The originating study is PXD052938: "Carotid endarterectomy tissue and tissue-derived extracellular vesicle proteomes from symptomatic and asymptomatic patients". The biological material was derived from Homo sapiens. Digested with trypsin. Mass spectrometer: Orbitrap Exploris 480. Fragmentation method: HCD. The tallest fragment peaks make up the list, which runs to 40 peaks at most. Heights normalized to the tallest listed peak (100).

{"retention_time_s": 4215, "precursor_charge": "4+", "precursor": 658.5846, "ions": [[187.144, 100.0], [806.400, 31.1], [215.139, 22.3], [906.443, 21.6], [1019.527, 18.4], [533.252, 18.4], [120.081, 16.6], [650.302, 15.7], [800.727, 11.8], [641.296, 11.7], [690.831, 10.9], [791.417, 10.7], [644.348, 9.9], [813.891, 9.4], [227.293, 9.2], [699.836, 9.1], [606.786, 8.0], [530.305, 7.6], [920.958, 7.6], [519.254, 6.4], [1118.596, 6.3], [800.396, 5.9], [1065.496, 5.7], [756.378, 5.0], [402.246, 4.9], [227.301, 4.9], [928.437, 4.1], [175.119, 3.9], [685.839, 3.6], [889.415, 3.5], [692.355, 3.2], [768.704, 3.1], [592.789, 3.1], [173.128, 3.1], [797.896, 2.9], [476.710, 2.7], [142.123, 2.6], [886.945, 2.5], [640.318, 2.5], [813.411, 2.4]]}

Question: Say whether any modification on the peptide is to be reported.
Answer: Negative.

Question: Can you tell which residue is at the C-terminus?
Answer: Arginine [R].

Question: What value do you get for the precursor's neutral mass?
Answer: Evaluating 4 × (m/z − 1.00728) gives 2630.309 Da.

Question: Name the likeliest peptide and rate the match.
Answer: TILDDLRAEDHFSVIDFNQNIR (confidence 99%)

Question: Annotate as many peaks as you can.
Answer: 120.081 [imm(F)] | 175.119 [y1] | 187.144 [a2] | 215.139 [b2] | 402.246 [y3] | 530.305 [y4] | 640.318 [b11++] | 644.348 [y5] | 768.704 [y19+++] | 791.417 [y6] | 797.896 [b14-H2O++] | 806.400 [y20+++] | 889.415 [y7-NH3] | 906.443 [y7] | 920.958 [b16++] | 1019.527 [y8] | 1118.596 [y9]

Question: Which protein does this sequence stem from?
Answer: Inter-alpha-trypsin inhibitor heavy chain H2 (ITIH2, P19823), residues 335 to 356.

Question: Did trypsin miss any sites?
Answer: Missed after R7; count 1.

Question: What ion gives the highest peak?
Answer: Ion: a2. m/z: 187.144. Corresponds to the first 2 residues (TI), charge 1+, minus CO.

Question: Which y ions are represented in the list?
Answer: y1, y3, y4, y5, y6, y7, y8, y9, y19 and y20.